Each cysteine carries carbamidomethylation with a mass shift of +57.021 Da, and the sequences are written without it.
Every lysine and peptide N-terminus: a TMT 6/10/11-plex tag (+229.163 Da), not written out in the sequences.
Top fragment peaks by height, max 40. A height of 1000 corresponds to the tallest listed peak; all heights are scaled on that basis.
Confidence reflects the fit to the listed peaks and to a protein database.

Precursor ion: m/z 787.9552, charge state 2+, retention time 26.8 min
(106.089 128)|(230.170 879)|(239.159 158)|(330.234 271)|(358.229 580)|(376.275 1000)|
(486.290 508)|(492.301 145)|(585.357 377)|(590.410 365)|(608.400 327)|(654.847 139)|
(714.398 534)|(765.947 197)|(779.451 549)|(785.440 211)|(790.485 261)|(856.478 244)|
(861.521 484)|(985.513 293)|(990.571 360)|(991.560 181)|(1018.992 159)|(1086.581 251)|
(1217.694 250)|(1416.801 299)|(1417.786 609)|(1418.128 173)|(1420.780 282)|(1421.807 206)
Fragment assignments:
376.275 y1
590.410 y3
790.485 y5
861.521 y6
990.571 y7
1217.694 y9
358.229 b1
486.290 b2
585.357 b3
714.398 b4
785.440 b5
856.478 b6
985.513 b7
1086.581 b8
330.234 a1
779.451 parent-NH3++
230.170 tag ion
Interpretation: QQVEAAETIK
Assignment confidence: 99%
Mods: only the fixed ones
Formula: C63[13C]8H121N15[15N]2O22
Mass error: -7.8 ppm
Explained intensity: 71%
Cleavages seen: 9 of 9
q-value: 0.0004
Protein match: Microtubule-actin cross-linking factor 1, isoforms 6/7 (Macf1, Q69ZZ9)
Residues: 1961-1970
Measured neutral mass: 1573.896 Da
Order not fixed by the main ion series: none

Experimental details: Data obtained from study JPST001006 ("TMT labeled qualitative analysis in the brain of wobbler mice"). Sample organism: Mus musculus. Experimental condition: material: brain; tmt mix: wobbler and wild type; fraction: 5. For digestion, trypsin was used. Mass spectrometer: Q Exactive.